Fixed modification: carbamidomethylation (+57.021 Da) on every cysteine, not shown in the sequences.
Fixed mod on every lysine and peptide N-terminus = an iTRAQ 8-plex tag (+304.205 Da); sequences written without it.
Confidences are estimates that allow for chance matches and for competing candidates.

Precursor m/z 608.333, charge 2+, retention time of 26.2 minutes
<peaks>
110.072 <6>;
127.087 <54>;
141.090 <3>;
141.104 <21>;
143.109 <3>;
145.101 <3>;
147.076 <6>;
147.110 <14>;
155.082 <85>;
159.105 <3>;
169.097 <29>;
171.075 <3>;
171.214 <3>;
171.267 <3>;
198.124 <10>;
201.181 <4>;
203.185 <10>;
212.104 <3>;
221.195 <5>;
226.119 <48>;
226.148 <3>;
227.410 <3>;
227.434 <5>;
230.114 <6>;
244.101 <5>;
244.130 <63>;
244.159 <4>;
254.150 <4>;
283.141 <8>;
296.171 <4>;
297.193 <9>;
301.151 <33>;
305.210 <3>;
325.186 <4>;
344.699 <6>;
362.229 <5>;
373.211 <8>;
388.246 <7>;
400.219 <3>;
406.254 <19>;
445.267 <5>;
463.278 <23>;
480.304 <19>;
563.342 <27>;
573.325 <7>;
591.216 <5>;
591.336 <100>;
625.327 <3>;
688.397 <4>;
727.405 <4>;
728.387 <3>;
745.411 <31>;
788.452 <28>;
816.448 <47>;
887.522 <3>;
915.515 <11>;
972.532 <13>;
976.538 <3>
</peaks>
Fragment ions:
- 591.336: b3
- 155.082: internal PG
- 244.130: y3
- 127.087: internal PG-CO
- 226.119: y3-H2O
- 816.448: b6
- 301.151: y4
- 745.411: b5
- 169.097: internal PA
- 788.452: a6
- 563.342: a3
- 463.278: b2
- 406.254: b1
- 972.532: b8
- 915.515: b7
- 283.141: y4-H2O
- 573.325: b3-H2O
- 147.076: y2
- 445.267: b2-H2O
- 254.150: internal VGP
- 688.397: b4
- 727.405: b5-H2O
- 325.186: internal PGAV
- 728.387: b5-NH3
- 400.219: y5
- 625.327: y8
- 305.210: cleaved tag
- 887.522: a7
Sequence: TGQPGAVGPAG
Assignment confidence: 99%
Competing matches: none
Modified residues: only the fixed ones; Theoretical neutral mass: 1214.6562 Da; Intensity explained: 78%; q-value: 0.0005; Observed mass: 1214.651 Da

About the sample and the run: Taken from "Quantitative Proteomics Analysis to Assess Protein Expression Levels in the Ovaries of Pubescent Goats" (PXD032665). Sample from Capra hircus. Sample details: strain: Anhui white goat; material: ovary; itraq mix: prepubertal and pubertal ovaries. Digested with trypsin. Instrument | Q Exactive HF.